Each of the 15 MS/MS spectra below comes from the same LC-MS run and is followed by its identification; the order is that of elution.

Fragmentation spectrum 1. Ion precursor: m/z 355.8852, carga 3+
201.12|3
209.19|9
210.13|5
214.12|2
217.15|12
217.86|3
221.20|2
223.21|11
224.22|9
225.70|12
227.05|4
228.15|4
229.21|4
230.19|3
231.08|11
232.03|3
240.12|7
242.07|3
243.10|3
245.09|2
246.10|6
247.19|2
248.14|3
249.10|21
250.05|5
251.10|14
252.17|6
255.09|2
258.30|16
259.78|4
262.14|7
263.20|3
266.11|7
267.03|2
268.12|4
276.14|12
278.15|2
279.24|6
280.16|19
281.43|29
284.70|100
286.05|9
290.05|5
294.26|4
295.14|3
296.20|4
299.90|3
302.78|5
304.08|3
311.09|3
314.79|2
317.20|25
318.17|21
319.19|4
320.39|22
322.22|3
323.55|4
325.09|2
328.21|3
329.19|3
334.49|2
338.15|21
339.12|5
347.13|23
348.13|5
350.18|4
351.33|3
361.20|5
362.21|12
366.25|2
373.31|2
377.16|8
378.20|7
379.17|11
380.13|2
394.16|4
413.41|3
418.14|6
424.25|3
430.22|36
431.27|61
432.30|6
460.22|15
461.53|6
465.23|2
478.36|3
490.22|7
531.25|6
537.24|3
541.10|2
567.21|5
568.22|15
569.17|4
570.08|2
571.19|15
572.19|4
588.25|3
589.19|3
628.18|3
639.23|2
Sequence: KHLVQLAEK
Confidence: very likely, 95%
What each peak is: b2-NH3+ 249.10, b2+ 266.11, y2+ 276.14, y3+ 347.13, b3-NH3+ 362.21, b3+ 379.17, b3+ iso1 380.13, b4+ 478.36

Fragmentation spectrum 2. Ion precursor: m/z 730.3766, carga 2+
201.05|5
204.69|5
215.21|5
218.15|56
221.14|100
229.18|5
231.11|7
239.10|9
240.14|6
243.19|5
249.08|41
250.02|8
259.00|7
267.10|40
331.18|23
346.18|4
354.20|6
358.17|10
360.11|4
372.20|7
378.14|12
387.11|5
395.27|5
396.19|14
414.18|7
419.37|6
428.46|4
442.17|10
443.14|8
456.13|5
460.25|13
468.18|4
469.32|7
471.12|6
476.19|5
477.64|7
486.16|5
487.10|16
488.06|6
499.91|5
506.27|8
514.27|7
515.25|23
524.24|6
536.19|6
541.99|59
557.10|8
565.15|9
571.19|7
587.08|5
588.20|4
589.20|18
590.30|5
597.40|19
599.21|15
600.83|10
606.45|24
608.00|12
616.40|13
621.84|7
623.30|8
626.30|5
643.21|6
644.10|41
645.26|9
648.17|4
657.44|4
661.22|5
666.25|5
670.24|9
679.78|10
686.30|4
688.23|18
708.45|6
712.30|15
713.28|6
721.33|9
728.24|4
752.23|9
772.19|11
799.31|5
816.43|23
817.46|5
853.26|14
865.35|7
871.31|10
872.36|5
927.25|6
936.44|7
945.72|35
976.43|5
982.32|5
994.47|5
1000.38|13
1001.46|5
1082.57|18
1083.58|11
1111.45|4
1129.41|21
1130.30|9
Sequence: TFEHEKVEELAK
Confidence: near certain, 99%
What each peak is: y2-NH3+ 201.05, y2+ 218.15, a2+ 221.14, b2-H2O+ 231.11, b2+ 249.08, y3+ 331.18, b3-H2O+ 360.11, b3+ 378.14, y4-H2O+ 442.17, y4+ 460.25, a4+ 487.10, b4+ 515.25, y9++ 541.99, y5+ 589.20, y5+ iso1 590.30, y10++ 606.45, b5-H2O+ 626.30, b5+ 644.10, b5+ iso1 645.26, y11++ 679.78, y6+ 688.23, p-H2O++ 721.33, b6+ 772.19, y7+ 816.43, y7+ iso1 817.46, b7+ 871.31, b7+ iso1 872.36, y8+ 945.72, b8+ 1000.38, b8+ iso1 1001.46, y9+ 1082.57, y9+ iso1 1083.58, b9-H2O+ 1111.45, b9+ 1129.41, b9+ iso1 1130.30

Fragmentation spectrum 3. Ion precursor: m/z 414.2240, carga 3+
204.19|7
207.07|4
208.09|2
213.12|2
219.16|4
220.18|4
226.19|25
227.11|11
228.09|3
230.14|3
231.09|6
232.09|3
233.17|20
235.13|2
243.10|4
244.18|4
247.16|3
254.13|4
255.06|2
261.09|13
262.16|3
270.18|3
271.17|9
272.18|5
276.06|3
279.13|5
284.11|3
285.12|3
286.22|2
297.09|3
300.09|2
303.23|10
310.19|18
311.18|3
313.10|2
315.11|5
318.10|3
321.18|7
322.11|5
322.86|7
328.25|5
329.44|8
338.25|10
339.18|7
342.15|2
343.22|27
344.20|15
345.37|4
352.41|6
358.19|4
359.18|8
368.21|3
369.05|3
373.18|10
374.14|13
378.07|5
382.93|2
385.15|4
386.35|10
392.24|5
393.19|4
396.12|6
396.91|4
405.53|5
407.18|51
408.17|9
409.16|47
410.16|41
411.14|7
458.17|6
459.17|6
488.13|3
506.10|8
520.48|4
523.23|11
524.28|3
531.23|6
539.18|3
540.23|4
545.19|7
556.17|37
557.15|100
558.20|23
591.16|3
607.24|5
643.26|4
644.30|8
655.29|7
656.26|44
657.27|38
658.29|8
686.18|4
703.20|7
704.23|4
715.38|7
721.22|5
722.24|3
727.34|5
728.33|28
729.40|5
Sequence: KTEFQSIPYK
Confidence: near certain, 99%
What each peak is: b2+ 230.14, y2+ 310.19, b3+ 359.18, y3+ 407.18, y3+ iso1 408.17, b4+ or y8++ 506.10, y9++ 557.15

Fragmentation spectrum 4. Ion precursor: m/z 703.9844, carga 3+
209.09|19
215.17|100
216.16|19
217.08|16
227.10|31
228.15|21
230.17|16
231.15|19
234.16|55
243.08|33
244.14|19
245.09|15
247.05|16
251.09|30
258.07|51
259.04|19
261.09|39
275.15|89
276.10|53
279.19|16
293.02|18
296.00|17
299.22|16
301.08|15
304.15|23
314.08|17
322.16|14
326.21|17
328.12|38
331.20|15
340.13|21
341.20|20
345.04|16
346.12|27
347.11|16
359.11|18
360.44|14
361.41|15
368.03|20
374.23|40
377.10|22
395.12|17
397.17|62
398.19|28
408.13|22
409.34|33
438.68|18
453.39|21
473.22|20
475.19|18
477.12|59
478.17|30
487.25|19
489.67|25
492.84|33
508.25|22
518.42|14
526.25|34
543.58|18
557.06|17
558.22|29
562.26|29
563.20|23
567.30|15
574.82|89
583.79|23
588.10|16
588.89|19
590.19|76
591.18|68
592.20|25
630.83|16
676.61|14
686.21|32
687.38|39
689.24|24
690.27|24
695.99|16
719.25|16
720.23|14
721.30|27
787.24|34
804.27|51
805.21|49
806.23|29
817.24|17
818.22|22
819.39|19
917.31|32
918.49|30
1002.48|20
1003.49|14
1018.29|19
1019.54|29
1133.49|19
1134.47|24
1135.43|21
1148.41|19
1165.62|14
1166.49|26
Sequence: HHAMLLNC[Carbamidomethyl]DTLDYEYSK
Confidence: near certain, 99%
What each peak is: y2+ 234.16, a2+ 247.05, b2+ 275.15, b3-H2O+ 328.12, b3+ 346.12, y3+ 397.17, b7++ 409.34, b4+ 477.12, b8++ 489.67, y4+ 526.25, a5+ 562.26, y9++ 567.30, b5+ 590.19, y5+ 689.24, y6+ 804.27, y13++ or b7+ 817.24, y7+ 917.31, y9+ 1133.49

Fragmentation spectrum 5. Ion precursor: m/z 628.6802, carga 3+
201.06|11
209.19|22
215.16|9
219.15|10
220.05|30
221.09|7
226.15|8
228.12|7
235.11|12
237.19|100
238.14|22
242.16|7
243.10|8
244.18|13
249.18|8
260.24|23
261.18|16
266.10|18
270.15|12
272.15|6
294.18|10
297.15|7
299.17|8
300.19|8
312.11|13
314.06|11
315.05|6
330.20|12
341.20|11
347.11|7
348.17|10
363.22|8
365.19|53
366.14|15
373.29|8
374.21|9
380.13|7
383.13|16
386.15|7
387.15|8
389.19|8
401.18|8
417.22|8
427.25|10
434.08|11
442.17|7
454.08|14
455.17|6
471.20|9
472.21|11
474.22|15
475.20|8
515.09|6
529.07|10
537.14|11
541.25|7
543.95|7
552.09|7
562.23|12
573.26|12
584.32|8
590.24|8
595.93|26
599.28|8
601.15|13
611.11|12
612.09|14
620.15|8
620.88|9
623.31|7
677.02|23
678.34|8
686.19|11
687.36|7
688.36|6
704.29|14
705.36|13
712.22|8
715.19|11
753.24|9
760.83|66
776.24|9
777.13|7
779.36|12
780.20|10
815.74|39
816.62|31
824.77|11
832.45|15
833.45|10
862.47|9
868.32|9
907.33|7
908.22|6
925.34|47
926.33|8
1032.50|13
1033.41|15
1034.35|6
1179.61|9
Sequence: VHQPATAFSIKDDTLLK
Confidence: near certain, 99%
What each peak is: a2+ 209.19, b2-H2O+ 219.15, b2+ 237.19, y2-H2O+ 242.16, y2-NH3+ 243.10, y2+ 260.24, b3-H2O+ 347.11, b3-NH3+ 348.17, b3+ 365.19, b3+ iso1 366.14, y3+ 373.29, y4+ 474.22, y16+++ 595.93, y6+ 704.29, y14++ 760.83, y15++ 824.77, y7+ 832.45, y7+ iso1 833.45, y9+ 1032.50, y10+ 1179.61

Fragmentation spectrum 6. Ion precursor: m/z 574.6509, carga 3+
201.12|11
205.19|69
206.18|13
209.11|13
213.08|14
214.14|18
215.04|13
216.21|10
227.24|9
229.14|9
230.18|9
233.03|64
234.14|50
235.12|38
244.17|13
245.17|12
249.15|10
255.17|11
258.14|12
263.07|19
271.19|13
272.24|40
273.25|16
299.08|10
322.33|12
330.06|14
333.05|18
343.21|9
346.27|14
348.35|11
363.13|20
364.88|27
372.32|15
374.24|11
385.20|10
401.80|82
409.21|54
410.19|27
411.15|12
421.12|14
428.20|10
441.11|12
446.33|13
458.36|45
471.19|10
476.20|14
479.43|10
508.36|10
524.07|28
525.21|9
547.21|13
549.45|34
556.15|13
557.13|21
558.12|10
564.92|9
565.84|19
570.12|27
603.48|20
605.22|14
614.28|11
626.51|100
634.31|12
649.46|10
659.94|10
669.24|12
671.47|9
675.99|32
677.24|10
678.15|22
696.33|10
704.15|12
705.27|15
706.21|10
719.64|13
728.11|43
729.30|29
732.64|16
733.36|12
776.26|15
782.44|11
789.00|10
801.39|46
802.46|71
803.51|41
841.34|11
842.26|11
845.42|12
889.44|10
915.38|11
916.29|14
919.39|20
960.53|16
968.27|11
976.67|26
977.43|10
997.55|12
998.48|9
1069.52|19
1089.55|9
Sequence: TGVNVPGHAIAC[Carbamidomethyl]IVVSK
Confidence: near certain, 98%
What each peak is: a3+ 230.18, b3+ 258.14, y3+ 333.05, b4+ 372.32, b5+ 471.19, y10++ 549.45, y12++ 626.51, y13++ 675.99, y6+ 705.27, y7+ 776.26, y15++ 782.44, y8+ 889.44, y9+ 960.53

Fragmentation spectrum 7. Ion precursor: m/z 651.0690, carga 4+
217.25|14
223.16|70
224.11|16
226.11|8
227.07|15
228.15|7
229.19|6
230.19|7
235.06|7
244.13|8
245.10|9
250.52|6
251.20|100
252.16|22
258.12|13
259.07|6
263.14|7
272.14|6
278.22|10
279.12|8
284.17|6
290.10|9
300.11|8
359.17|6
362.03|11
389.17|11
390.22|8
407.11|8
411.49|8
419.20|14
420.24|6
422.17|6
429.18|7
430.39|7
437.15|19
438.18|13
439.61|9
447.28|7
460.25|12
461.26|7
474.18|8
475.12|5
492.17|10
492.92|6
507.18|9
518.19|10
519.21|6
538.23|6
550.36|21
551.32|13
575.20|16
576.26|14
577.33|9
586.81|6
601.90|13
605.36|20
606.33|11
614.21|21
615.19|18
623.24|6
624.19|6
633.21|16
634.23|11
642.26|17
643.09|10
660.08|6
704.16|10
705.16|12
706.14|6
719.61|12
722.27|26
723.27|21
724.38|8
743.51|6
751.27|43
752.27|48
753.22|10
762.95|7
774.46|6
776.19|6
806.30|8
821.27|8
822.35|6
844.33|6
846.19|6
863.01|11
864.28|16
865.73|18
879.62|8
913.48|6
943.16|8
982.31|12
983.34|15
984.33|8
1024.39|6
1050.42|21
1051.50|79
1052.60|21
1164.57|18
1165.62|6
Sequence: MINTPWYEEPIPFHEAAEIGTR
Confidence: very likely, 90%
What each peak is: b2-H2O+ 227.07, b2+ 245.10, y2-H2O+ 258.12, y4-NH3+ 429.18, b4+ 460.25, y9++ 492.17, y5+ 575.20, y11++ 614.21, y13++ 719.61, b15++ 943.16, y9+ 983.34, y9+ iso1 984.33, b9+ 1164.57, b9+ iso1 1165.62

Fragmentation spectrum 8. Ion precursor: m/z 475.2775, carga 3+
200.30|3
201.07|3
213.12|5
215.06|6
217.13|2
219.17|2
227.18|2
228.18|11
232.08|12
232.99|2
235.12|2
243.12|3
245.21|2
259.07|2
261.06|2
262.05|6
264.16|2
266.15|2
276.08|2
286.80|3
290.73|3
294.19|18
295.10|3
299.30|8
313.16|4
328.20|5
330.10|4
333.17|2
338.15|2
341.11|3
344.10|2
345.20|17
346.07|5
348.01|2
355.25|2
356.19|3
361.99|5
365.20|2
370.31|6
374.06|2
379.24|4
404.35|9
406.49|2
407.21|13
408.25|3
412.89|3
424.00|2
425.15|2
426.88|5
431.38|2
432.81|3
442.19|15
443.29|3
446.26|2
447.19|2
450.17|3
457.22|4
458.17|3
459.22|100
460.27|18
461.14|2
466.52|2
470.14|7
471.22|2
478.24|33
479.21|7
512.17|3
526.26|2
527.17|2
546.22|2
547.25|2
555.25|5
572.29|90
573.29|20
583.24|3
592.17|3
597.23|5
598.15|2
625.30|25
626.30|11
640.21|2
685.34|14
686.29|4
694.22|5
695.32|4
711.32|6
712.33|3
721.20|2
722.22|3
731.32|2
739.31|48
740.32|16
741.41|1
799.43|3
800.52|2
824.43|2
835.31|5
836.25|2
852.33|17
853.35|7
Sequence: GHVIAFNILNIGR
Confidence: near certain, 99%
What each peak is: y2+ 232.08, b3-H2O+ 276.08, b3+ 294.19, b6++ 313.16, y3-NH3+ 328.20, y3+ 345.20, b4+ 407.21, b4+ iso1 408.25, y4-NH3+ 442.19, y4-NH3+ iso1 443.29, y4+ 459.22, b5+ 478.24, b5+ iso1 479.21, y5+ 572.29, y5+ iso1 573.29, b6+ or b12++ 625.30, y6+ 685.34, y6+ iso1 686.29, b7+ 739.31, b7+ iso1 740.32, y7+ 799.43, y7+ iso1 800.52, b8+ 852.33, b8+ iso1 853.35

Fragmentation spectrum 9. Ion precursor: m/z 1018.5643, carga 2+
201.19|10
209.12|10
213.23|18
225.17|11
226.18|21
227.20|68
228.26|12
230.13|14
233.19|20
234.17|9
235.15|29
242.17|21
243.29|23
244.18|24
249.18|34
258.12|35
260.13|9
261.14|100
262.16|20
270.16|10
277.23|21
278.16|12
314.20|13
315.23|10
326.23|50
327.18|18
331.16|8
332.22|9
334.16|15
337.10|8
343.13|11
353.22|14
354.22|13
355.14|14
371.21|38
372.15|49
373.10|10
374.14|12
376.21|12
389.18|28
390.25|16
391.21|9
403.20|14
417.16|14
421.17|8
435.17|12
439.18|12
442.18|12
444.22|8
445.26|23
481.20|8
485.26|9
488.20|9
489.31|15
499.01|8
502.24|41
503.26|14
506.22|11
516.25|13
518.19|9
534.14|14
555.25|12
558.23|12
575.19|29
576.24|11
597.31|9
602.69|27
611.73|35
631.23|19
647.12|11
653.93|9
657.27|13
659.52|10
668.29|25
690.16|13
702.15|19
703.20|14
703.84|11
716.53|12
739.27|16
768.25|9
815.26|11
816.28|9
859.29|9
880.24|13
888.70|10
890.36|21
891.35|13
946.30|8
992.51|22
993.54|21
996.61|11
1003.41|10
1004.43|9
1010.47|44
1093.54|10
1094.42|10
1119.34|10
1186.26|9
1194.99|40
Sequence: LFLADRYITQLAELQNK
Confidence: near certain, 99%
What each peak is: a2+ 233.19, y2+ or b2+ 261.14, y3-H2O+ 371.21, y3-NH3+ 372.15, y3-NH3+ iso1 373.10, b3+ 374.14, y3+ 389.18, b4+ 445.26, y4-NH3+ 485.26, y4+ 502.24, y4+ iso1 503.26, y5+ 631.23, b6+ 716.53, b8+ 992.51, p-NH3++ 1010.47, b9+ 1093.54

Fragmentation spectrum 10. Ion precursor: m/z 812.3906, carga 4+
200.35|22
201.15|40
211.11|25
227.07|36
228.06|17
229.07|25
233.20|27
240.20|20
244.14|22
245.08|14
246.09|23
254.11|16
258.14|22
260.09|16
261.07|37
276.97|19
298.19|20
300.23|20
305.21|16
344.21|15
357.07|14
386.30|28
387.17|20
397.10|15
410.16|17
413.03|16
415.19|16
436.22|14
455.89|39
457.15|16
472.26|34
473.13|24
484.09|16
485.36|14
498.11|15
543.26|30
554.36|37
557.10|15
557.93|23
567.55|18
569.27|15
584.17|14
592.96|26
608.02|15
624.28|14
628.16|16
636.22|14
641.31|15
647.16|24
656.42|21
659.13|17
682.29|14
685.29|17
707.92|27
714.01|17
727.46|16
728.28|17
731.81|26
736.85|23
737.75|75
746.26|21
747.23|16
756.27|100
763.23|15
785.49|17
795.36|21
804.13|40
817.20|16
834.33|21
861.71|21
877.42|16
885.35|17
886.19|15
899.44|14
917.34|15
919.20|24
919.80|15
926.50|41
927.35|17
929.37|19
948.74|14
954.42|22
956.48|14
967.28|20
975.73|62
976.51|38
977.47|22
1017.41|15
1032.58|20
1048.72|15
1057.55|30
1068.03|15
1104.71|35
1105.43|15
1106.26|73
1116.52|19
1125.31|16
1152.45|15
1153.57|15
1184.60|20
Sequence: KQEPASEDLDALLDDFQKEEQAVNQEEK
Confidence: near certain, 99%
What each peak is: b2-NH3+ 240.20, b3+ 386.30, b5+ 554.36, b11++ 592.96, b6+ 641.31, y5+ 647.16, y6+ 746.26, y13++ 804.13, b8+ 885.35, y15++ 919.20, y16++ 975.73, y19++ 1125.31, b11+ 1184.60

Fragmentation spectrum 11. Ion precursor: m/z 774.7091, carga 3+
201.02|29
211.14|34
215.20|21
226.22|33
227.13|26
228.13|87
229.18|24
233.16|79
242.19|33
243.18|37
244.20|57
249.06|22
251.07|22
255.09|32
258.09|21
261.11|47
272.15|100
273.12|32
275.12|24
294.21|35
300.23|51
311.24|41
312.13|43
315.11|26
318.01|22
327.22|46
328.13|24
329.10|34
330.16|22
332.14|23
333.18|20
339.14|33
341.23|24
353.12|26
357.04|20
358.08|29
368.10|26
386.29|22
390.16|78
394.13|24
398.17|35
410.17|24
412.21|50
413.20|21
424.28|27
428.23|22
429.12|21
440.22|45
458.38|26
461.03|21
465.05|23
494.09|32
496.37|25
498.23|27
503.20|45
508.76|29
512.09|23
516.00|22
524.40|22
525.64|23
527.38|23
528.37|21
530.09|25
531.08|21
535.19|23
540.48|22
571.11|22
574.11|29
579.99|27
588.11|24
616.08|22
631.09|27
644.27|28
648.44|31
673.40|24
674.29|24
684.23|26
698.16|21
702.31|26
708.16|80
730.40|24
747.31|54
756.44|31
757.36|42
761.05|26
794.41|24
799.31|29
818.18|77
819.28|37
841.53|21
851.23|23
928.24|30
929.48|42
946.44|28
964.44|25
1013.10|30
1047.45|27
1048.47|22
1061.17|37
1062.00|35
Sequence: SLPTLQMLDEFTQGSFDHQK
Confidence: near certain, 99%
What each peak is: b2+ 201.02, y2+ 275.12, y3+ 412.21, y9++ 524.40, y4+ 527.38, y18+++ 708.16, y7+ 818.18, y7+ iso1 819.28, y8+ 946.44, y17++ 1013.10, y9+ 1047.45, y9+ iso1 1048.47

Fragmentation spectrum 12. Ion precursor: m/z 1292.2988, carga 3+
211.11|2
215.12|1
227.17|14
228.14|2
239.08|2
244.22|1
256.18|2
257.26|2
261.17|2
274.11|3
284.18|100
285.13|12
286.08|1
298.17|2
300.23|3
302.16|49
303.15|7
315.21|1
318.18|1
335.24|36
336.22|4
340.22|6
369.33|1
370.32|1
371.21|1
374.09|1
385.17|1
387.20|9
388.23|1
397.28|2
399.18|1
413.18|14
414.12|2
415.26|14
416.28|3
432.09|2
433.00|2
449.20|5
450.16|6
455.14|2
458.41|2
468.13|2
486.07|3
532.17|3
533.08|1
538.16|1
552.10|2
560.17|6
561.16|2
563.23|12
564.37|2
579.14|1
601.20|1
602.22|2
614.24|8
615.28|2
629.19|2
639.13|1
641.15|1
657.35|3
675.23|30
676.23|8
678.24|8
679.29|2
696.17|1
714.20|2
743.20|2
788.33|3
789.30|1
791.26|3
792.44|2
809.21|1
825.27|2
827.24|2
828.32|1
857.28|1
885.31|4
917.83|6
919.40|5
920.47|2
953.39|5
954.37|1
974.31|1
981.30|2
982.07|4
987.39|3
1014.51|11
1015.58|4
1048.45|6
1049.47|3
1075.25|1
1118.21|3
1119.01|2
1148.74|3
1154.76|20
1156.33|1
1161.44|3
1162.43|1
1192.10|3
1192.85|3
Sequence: STIIPEWFDPIEPDSWKPYINGQIEQIDIDC[Carbamidomethyl]R
Confidence: near certain, 99%
What each peak is: a3+ 274.11, b3-H2O+ 284.18, b3+ 302.16, y2+ 335.24, a4+ 387.20, b4-H2O+ 397.28, b4+ 415.26, b4+ iso1 416.28, y3-H2O+ 432.09, y3+ 450.16, y4+ 563.23, y4+ iso1 564.37, y5+ 678.24, y5+ iso1 679.29, y6+ 791.26, y6+ iso1 792.44, y7+ 919.40, y7+ iso1 920.47, y8+ 1048.45, y8+ iso1 1049.47, y18++ 1118.21, y9+ 1161.44, y9+ iso1 1162.43

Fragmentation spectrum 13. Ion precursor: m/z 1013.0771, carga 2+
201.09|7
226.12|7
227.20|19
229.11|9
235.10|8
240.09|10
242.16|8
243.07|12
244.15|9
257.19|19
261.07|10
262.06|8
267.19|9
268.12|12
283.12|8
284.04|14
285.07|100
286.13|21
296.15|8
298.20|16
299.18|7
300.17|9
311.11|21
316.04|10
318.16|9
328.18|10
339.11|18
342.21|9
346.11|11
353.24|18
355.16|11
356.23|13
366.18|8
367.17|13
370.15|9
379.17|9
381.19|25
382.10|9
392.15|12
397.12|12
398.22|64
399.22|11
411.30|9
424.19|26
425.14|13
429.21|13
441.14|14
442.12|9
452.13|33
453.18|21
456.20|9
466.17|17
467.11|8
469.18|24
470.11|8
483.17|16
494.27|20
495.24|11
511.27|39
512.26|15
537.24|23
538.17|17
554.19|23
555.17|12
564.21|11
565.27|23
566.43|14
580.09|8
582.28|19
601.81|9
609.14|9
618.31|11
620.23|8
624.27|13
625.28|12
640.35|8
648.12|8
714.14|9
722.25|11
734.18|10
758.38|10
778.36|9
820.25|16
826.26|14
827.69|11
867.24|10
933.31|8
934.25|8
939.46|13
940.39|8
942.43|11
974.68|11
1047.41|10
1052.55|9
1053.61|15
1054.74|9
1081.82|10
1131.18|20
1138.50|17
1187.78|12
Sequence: NGILLAPATGALISDLIMNK
Confidence: very likely, 90%
What each peak is: y2-H2O+ 243.07, y2+ 261.07, b3-NH3+ 268.12, b3+ 285.07, a4+ 370.15, b4-NH3+ 381.19, b4-NH3+ iso1 382.10, y3+ 392.15, b4+ 398.22, b4+ iso1 399.22, b5-NH3+ 494.27, b5+ 511.27, b5+ iso1 512.26, b6-H2O+ 564.21, b6-NH3+ 565.27, b6+ 582.28, y5+ 618.31, y7+ 820.25, y8+ 933.31

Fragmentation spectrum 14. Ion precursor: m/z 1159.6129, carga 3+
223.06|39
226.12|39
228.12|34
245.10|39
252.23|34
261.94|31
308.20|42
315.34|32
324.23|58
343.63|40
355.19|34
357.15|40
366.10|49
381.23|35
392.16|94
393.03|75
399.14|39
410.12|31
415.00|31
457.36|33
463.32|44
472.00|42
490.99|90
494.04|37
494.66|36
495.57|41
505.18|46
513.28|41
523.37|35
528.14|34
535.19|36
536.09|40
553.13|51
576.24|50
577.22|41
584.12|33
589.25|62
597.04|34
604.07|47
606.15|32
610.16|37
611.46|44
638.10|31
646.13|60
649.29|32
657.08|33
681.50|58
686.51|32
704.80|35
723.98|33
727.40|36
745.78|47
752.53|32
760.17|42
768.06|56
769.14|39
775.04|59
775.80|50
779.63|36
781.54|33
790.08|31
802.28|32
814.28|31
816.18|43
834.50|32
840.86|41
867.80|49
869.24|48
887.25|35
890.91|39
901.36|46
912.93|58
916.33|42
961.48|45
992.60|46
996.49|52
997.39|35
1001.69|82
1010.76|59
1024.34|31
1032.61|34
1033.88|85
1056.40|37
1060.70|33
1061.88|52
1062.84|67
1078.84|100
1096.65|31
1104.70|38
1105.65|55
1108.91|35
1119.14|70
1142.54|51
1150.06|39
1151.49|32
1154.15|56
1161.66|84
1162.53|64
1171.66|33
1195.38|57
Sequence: EDFVLPGYRDVPQLIWHGLPLYQAFLFSR
Confidence: very likely, 90%
What each peak is: b2+ 245.10, b3+ 392.16

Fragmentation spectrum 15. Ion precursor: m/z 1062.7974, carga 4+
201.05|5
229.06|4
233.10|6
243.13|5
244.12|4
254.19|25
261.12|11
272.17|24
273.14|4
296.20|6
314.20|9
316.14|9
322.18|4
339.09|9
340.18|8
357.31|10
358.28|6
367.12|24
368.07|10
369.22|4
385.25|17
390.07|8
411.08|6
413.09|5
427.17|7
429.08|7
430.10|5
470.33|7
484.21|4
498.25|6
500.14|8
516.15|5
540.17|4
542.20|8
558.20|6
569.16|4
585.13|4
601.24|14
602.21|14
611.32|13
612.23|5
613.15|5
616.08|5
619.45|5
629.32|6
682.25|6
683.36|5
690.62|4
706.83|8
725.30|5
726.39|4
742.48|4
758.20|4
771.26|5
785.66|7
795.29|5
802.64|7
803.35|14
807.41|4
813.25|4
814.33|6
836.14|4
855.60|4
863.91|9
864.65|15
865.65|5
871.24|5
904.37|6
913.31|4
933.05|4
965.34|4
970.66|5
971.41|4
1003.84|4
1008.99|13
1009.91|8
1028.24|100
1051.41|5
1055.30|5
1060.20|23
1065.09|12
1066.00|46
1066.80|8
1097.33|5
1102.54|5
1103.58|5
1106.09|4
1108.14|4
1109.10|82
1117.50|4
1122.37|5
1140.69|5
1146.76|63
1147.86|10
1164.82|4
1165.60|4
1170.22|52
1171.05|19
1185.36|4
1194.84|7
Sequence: ALSILDEAIELGINYLDTADLYDRGRNEEIVGDAIQNR
Confidence: near certain, 98%
What each peak is: b3-H2O+ 254.19, b3+ 272.17, a4+ 357.31, b4-H2O+ 367.12, b4+ 385.25, b5+ 498.25, y5+ 601.24, b7+ 742.48, y15++ 863.91, b19++ or y26+++ 1008.99, b20++ 1066.00

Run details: Origin (species): Bacillus subtilis subsp. subtilis NCIB 3610 = ATCC 6051 = DSM 10. The sample: strain: NCIB 3610; material: pellicle biofilm cells; time: 32 h. Digestion: trypsin. How were the ions fragmented? By HCD. Expect fragment mass errors of up to 0.5 m/z.